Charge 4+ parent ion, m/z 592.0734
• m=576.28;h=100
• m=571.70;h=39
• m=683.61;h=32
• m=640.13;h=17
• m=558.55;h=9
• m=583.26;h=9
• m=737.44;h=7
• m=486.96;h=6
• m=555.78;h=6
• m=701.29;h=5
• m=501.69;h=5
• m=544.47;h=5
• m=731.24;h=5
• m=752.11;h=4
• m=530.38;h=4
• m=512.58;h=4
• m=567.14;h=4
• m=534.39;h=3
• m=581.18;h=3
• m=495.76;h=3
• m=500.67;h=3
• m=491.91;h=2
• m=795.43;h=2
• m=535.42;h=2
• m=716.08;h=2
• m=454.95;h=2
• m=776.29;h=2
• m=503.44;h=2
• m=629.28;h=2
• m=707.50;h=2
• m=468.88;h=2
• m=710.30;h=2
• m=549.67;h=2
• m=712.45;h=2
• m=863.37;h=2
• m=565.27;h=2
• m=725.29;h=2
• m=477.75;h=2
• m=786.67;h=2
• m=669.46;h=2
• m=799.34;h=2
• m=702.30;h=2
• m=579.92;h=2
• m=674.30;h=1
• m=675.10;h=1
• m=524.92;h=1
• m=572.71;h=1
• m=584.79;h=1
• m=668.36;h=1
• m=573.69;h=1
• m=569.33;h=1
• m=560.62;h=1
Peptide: (tmt)-LQTGM(ox)SHSYGK(tmt)PTGTVAR (0.99)
Modified residues: a TMT 6/10/11-plex tag on the N-terminus, oxidation on M5 and a TMT 6/10/11-plex tag on K11; Molecular formula: C96[13C]8H171N27[15N]2O31S; Cleavages seen: 8 of 17; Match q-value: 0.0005; From protein: 60S ribosomal protein L10 (PAPYR_5334, A0ABQ8UHV8); Protein's organism: Paratrimastix pyriformis
Annotation:
m/z 503.44: y5
m/z 558.55: y9++
m/z 629.28: b4
m/z 640.13: y10++
m/z 683.61: y11++
m/z 701.29: y7
m/z 702.30: y7 iso1
m/z 752.11: y12++
m/z 776.29: b5
m/z 795.43: y13++

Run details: Sample organism: Paratrimastix pyriformis. Experimental condition: material: cells; tmt channels: differential centrifugation subcellular fractions (LOPIT). Proteins were digested with trypsin. Measured on Orbitrap Fusion (CID). Fragments were measured at unit resolution, so match them within 0.5 m/z.